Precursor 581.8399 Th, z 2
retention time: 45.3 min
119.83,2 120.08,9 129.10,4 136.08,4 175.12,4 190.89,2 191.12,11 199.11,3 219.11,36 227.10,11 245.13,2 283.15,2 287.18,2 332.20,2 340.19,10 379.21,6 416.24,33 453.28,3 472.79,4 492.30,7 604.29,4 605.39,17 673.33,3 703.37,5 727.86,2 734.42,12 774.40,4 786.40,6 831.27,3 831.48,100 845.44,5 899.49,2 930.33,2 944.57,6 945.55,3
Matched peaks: 175.12 [y1+], 379.21 [y3+], 492.30 [y4+], 605.39 [y5+], 734.42 [y6+], 831.48 [y7+], 416.24 [y7++], 944.57 [y8+], 472.79 [y8++], 219.11 [b2+], 332.20 [b3+], 191.12 [a2+], 199.11 [internal PE-CO], 227.10 [internal PE], 340.19 [internal IPE], 453.28 [internal IPEI], 120.08 [immonium F]
Best hit: FAIPEIIFGR
ID confidence: near certain, 99%
Formula: C57H87N13O13
Calculated mass: 1161.6546 Da
Intensity explained: 83%
From protein: Alcohol dehydrogenase (C3Y92_00795, A0A4P6HFH8)
Neutral mass: 1161.665 Da
Order not fixed by the main ion series: F1-A2, F8-G9

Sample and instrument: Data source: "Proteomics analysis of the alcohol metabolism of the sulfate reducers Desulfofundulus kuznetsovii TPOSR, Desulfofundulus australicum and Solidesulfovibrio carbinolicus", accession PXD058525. Conditions of this sample: material: cells; genotype: wild type; treatment: electron donor: methanol; dose: 20 mM; medium: sulfate basal medium with cobalt and vitamin B12; time: mid-exponential phase. Cleavage enzyme: trypsin. Measured on Orbitrap Exploris 480 (HCD).